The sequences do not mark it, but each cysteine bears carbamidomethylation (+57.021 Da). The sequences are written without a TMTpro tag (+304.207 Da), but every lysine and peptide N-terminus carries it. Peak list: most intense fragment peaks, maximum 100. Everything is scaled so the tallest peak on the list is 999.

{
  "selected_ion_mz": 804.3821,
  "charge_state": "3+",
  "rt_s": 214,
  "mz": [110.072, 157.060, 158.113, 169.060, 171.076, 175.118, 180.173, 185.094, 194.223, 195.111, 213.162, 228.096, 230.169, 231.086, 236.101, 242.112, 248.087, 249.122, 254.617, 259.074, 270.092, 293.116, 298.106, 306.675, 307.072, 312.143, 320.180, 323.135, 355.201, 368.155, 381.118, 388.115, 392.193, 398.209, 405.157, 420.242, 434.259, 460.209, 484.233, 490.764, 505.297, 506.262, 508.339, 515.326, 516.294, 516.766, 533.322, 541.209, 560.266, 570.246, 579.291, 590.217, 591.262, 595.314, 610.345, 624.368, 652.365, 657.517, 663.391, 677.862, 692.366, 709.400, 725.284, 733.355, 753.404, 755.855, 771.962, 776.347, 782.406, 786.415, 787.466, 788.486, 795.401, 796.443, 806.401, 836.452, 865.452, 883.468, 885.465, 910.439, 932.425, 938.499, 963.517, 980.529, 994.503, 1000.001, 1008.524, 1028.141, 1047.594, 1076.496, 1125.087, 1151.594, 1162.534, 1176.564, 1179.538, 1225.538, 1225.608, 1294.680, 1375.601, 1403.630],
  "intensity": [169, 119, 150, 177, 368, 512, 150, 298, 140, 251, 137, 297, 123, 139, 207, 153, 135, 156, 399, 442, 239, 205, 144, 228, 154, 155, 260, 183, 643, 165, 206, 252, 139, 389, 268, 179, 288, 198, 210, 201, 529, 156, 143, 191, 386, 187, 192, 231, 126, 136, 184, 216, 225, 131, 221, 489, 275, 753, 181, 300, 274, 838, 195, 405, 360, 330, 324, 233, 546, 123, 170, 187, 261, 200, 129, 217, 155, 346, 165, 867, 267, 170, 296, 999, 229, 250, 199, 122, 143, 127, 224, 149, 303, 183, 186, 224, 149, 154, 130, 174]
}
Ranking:
* EAFEEM[+15.9949]EGTSPSSPPPSGVR [99%]
Modified residues: oxidation on M6
Theoretical neutral mass: 2410.1283 Da
Bond coverage: 11 of 19
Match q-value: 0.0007
Protein: Tensin-1 (TNS1, Q9HBL0)
Protein positions: 1076-1095
Protein's organism: Homo sapiens
Precursor neutral mass: 2410.124 Da
Peak labels:
ion	m/z
y10+	980.529
b5+	910.439
y7+	709.400
y7++	355.201
b2+	505.297
y1+	175.118
a3+	624.368
y9+	883.468
b1+	434.259
b3+	652.365
y7-NH3+	692.366
y6++	306.675
b8-H2O+	1225.538
y10++	490.764
y8+	796.443
y9-H2O+	865.452
y13+	1225.608
y6-NH3+	595.314

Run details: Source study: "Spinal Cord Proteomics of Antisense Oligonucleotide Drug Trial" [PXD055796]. This one is from Homo sapiens. Experimental condition: run type: fraction series; material: spinal cord tissue; extract: high-pH reversed-phase peptide fraction; fraction: 23. Protein digestion was performed with trypsin. Which instrument and fragmentation? Orbitrap Astral and HCD.